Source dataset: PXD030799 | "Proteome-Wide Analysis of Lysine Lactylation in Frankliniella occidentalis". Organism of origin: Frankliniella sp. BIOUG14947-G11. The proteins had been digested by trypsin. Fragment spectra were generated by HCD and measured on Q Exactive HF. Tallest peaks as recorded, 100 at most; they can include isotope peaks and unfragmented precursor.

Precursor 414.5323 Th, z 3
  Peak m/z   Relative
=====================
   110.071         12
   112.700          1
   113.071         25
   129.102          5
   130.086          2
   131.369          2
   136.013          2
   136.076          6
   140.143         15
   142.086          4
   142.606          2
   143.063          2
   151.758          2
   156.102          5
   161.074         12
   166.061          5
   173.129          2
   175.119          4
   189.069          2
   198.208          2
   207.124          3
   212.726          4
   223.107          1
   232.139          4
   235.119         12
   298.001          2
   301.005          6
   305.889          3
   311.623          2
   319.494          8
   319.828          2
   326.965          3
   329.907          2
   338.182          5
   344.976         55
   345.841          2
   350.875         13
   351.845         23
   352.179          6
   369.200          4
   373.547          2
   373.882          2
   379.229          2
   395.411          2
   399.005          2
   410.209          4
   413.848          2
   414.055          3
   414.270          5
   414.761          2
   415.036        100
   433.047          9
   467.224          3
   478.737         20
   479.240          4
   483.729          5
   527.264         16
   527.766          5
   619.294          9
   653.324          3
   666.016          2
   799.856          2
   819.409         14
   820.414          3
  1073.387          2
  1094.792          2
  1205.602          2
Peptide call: GMPHK[Lactyl]SYHGR [90%]
Mods: lactylation on K5 | Formula: C53H80N18O15S | Explained intensity: 32% | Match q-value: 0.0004 | Precursor neutral mass: 1240.575 Da
Explained peaks:
351.845,y(8)^3+
478.737,y(7)^2+
527.264,y(8)^2+
819.409,y(6)
110.071,imm(H)
161.074,a(2)
619.294,y(5)
319.494,y(7)^3+
352.179,y(8)^3+ isotope
136.076,imm(Y)
527.766,y(8)^2+ isotope
232.139,y(2)
410.209,y(6)^2+
479.240,y(7)^2+ isotope
369.200,y(3)
175.119,y(1)
820.414,y(6) isotope
319.828,y(7)^3+ isotope
189.069,b(2)